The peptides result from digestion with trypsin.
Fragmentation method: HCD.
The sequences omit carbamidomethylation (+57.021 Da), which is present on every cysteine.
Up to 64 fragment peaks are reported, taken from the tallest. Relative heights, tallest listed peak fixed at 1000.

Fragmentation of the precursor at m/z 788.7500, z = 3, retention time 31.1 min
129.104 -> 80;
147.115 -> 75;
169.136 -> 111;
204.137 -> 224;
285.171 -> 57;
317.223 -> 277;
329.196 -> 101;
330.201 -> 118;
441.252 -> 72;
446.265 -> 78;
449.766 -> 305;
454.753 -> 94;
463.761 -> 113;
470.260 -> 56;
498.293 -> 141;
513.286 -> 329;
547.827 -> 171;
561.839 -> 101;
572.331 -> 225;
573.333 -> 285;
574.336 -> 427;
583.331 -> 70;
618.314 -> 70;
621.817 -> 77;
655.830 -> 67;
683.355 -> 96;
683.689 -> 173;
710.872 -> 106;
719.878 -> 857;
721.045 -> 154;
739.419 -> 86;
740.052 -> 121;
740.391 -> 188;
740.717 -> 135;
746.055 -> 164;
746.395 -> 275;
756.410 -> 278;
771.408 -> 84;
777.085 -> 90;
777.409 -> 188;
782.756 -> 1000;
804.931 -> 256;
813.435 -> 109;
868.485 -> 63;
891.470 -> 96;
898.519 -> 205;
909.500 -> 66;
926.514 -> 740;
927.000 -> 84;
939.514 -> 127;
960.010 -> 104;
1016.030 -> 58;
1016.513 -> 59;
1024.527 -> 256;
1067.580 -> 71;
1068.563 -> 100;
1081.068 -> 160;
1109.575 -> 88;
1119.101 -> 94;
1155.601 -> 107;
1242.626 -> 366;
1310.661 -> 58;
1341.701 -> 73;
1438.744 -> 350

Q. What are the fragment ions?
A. 147.115 = y(1) | 204.137 = y(2) | 317.223 = y(3) | 446.265 = y(4) | 583.331 = y(5) | 939.514 = y(8) | 470.260 = y(8)++ | 1068.563 = y(9) | 1155.601 = y(10) | 1242.626 = y(11) | 621.817 = y(11)++ | 1341.701 = y(12) | 1438.744 = y(13) | 719.878 = y(13)++ | 804.931 = y(15)++ | 285.171 = b(2) | 513.286 = b(4) | 756.410 = b(6) | 813.435 = b(7) | 926.514 = b(8) | 463.761 = b(8)++ | 891.470 = b(16)++ | 960.010 = b(17)++ | 1024.527 = b(18)++ | 1081.068 = b(19)++ | 1109.575 = b(20)++ | 129.104 = y(1)-H2O | 710.872 = y(13)-H2O++ | 909.500 = b(8)-NH3 | 454.753 = b(8)-H2O++ | 740.391 = b(14)-NH3++ | 898.519 = a(8) | 782.756 = parent-H2O+++

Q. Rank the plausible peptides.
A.
1) QRLDKDGIPVSSEAERHELGK	0.99

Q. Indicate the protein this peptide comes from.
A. Endoplasmic reticulum-Golgi intermediate compartment protein 3 (ERGIC3, Q9Y282), residues 106 to 126.

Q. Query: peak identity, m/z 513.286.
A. The ion observed at m/z 513.286 is b(4). It represents the first 4 residues (QRLD), charge 1+.

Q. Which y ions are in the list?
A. y1, y2, y3, y4, y5, y8, y9, y10, y11, y12, y13 and y15.

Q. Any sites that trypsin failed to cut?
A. The enzyme failed to cut after R2, K5 and R16, giving a count of 3.